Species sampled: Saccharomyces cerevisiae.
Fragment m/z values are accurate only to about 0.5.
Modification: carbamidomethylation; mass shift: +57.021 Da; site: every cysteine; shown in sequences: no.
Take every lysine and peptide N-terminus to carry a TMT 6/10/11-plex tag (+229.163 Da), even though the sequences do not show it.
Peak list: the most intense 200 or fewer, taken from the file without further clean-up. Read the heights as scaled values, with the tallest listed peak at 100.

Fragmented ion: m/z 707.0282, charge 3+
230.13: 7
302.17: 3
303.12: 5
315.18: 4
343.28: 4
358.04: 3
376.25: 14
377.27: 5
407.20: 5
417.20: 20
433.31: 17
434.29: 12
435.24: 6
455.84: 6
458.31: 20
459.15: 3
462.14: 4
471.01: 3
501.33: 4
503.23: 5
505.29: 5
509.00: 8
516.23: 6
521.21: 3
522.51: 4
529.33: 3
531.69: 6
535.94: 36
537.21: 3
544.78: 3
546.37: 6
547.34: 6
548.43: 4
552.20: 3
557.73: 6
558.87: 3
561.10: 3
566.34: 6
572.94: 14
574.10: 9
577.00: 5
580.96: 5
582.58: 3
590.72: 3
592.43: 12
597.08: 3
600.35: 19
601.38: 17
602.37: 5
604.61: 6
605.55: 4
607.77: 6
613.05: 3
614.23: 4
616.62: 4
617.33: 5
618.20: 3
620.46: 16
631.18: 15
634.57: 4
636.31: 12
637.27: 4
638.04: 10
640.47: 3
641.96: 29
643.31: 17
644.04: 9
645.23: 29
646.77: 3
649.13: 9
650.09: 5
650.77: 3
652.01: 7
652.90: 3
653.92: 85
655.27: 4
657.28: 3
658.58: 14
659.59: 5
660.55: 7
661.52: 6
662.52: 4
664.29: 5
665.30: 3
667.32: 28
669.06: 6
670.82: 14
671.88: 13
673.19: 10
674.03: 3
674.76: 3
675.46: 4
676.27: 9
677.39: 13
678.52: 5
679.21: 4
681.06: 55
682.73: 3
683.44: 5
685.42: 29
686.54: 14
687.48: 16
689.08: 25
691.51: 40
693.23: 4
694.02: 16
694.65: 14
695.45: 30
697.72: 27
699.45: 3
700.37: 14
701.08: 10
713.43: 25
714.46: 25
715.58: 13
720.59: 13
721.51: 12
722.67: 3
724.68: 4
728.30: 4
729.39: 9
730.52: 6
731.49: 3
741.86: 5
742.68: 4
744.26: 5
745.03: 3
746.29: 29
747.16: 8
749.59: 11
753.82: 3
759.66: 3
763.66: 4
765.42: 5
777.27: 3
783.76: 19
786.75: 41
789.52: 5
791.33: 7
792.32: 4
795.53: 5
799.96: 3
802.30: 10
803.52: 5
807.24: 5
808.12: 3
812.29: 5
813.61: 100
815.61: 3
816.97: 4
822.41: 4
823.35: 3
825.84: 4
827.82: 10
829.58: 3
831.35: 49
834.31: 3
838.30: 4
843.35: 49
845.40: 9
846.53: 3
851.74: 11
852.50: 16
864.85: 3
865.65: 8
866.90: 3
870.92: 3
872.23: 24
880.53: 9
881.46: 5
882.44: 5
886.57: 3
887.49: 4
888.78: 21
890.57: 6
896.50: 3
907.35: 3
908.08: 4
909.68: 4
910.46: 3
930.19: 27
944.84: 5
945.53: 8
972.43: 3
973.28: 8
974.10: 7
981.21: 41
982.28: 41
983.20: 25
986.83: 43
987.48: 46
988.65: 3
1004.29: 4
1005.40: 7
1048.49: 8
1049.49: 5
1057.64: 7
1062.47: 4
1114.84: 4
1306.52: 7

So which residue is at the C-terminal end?
Residue: glutamine (Q).

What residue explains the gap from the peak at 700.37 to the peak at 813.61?
For a gap of 113.24, the match is leucine or isoleucine (L/I), with residue mass 113.08.

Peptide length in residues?
Its length is 16 residues.

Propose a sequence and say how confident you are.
{"IEEVLPFGCVDDVNRQ": "secure, 99%"}

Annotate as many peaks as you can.
303.12 y2+ +RQ, 417.20 y3+ +N, 516.23 y4+ +V, 631.18 y5+ +D, 746.29 y6+ +D, 845.40 y7+ +V, 1005.40 y8+ +C, 1062.47 y9+ +G, 1306.52 y11+ +PF, 653.92 y11++, 888.78 y15++, 343.28 b1+ +I, 700.37 b4+ +EEV, 813.61 b5+ +L, 1057.64 b7+ +PF, 638.04 b9++ +GC, 687.48 b10++ +V, 802.30 b12++ +DD, 987.48 b15++ +VNR, 729.39 y6-NH3+, 747.16 y6+ isotope, 846.53 y7+ isotope

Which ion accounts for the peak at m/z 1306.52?
The ion y11+ accounts for m/z 1306.52: the last 11 residues (PFGCVDDVNRQ), charge 1+.

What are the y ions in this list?
y2, y3, y4, y5, y6, y7, y8, y9, y11 and y15.